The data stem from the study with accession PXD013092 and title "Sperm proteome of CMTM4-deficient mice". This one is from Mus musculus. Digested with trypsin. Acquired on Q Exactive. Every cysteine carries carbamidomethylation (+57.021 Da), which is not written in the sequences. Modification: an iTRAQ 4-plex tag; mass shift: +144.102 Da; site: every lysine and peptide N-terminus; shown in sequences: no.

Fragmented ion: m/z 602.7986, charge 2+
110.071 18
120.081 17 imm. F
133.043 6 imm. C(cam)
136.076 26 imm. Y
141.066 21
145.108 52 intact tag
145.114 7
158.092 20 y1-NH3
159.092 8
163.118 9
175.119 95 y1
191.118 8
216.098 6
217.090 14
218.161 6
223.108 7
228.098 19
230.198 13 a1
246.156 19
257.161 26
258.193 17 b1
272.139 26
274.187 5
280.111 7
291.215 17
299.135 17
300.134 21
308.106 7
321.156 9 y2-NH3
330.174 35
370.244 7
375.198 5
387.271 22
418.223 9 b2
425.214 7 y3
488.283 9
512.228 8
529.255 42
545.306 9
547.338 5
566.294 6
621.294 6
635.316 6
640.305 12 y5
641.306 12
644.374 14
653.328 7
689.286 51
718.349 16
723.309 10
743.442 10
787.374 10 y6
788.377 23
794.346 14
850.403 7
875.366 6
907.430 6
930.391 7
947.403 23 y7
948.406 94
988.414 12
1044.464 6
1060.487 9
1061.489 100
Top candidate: ICFSQSYR (99%)
Modifications: only the fixed ones
Precursor mass error: -0.2 ppm
Explained intensity: 28%
Measured neutral mass: 1203.583 Da
Order taken from the database: S4-Q5, S6-Y7